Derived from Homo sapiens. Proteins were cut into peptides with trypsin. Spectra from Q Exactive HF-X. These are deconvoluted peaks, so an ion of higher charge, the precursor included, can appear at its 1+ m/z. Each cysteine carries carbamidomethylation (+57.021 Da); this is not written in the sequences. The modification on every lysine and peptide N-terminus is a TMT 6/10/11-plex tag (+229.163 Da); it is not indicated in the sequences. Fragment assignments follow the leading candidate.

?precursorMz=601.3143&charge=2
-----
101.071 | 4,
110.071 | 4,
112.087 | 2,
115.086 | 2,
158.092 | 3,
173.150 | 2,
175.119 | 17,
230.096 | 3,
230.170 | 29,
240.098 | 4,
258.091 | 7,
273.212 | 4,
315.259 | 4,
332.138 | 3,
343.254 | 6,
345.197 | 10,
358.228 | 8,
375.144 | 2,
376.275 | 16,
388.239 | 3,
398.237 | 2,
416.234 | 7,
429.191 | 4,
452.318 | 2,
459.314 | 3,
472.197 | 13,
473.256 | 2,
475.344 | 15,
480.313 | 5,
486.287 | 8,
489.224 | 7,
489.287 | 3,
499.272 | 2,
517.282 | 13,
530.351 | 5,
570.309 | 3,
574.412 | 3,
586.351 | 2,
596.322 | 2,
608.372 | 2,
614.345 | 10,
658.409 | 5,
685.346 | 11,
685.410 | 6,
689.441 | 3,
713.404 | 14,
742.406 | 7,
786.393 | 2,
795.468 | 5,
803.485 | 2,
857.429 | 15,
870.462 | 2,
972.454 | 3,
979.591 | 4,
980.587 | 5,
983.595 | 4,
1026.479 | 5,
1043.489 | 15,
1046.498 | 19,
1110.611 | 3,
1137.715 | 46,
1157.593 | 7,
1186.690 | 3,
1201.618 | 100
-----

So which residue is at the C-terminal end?
R (arginine).

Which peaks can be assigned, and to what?
175.119  y1 +R
489.224  y4 +PCG
685.346  y6 +PV
786.393  y7 +T
857.429  y8 +A
345.197  b1 +D
416.234  b2 +A
517.282  b3 +T
713.404  b5 +PV
158.092  y1-NH3
375.144  y3-NH3
472.197  y4-NH3
499.272  b3-H2O
596.322  b4-H2O
388.239  a2
489.287  a3
685.410  a5
1201.618  precursor
112.087  imm(R-NH3)
230.170  cleaved tag

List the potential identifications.
DATPVPCGR, near certain, 99%

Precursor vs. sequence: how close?
m/z (calc) = 601.3135; error = +1.4 ppm.

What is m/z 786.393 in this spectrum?
m/z 786.393 is labelled y7, which refers to the last 7 residues (TPVPCGR), charge 1+.

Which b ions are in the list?
b1, b2, b3 and b5.